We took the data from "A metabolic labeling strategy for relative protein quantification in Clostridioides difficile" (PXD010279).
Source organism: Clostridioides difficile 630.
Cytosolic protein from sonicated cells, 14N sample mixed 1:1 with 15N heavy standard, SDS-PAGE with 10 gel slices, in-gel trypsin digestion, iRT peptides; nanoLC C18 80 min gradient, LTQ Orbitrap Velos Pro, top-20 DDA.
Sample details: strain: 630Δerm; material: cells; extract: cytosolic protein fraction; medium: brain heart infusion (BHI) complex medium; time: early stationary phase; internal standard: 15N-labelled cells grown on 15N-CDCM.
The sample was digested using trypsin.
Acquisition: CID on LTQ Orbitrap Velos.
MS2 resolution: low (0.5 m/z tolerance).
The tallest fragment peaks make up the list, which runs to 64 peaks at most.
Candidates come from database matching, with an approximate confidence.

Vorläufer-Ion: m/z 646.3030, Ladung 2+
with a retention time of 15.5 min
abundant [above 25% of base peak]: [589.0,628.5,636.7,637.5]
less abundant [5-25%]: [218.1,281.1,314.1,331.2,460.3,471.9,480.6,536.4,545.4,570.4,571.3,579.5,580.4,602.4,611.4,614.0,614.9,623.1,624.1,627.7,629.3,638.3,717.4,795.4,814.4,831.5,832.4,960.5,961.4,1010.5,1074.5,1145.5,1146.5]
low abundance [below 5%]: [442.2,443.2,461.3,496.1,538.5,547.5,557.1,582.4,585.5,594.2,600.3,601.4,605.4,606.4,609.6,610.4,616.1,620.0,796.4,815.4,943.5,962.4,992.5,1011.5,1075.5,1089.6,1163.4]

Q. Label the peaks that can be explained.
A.
218.1 → y2
331.2 → y3
460.3 → y4
717.4 → y6
831.5 → y7
960.5 → y8
1089.6 → y9
545.4 → y9(2+)
589.0 → y10(2+)
961.4 → b8
1074.5 → b9
1145.5 → b10
471.9 → y8-H2O(2+)
536.4 → y9-H2O(2+)
314.1 → b3-H2O
637.5 → precursor-H2O(2+)
962.4 → b8 isotope
1075.5 → b9 isotope
1146.5 → b10 isotope

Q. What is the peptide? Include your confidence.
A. {"DSEENKEEIAK": "near certain"}

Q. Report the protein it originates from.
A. Heat shock protein 90 (Heat shock protein HtpG)(High temperature protein G) (htpG, Q18D10), residues 509 to 519.

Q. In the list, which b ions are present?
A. b8, b9 and b10.

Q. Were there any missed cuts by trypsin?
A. Total missed: 1 (after K6).